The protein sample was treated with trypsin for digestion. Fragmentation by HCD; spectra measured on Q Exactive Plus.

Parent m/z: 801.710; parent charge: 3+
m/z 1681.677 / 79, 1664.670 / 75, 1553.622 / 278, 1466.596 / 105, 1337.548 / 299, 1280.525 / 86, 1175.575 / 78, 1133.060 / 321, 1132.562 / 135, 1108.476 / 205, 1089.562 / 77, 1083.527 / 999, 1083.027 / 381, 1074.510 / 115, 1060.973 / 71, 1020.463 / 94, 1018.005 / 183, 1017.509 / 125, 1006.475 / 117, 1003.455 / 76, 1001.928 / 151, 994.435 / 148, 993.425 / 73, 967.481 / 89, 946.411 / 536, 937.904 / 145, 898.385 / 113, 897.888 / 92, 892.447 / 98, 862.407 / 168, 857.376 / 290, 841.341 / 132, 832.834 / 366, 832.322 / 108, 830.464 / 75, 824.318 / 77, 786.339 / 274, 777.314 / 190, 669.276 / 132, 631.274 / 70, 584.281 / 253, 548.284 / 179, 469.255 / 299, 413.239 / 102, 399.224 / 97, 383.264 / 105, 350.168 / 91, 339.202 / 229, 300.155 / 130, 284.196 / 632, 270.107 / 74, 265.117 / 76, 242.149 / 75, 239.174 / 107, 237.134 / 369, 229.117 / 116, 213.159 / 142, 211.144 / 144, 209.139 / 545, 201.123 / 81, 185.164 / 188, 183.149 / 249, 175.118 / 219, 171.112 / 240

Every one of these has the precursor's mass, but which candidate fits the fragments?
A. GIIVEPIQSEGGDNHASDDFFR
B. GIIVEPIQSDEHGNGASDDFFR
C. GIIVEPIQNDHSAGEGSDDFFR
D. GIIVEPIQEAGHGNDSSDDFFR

GIIVEPIQSEGGDNHASDDFFR, option A. For the b and y ions, the match counts are 20 for A, 15 for B, 13 for C and 13 for D.

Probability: 99%
Ion assignments:
m/z 175.118: y1
m/z 469.255: y3
m/z 584.281: y4
m/z 786.339: y6
m/z 857.376: y7
m/z 994.435: y8
m/z 1108.476: y9
m/z 1280.525: y11
m/z 1337.548: y12
m/z 669.276: y12(2+)
m/z 1466.596: y13
m/z 1553.622: y14
m/z 777.314: y14(2+)
m/z 1681.677: y15
m/z 841.341: y15(2+)
m/z 897.888: y16(2+)
m/z 946.411: y17(2+)
m/z 171.112: b2
m/z 284.196: b3
m/z 383.264: b4
m/z 832.834: y15-NH3(2+)
m/z 937.904: y17-NH3(2+)
m/z 1001.928: y18-H2O(2+)
m/z 183.149: int. PI-CO
m/z 185.164: int. IV-CO
m/z 201.123: int. VE-CO
m/z 211.144: int. PI
m/z 213.159: int. IV
m/z 229.117: int. VE
m/z 242.149: int. IQ
m/z 339.202: int. PIQ
m/z 898.385: y16(2+) M+1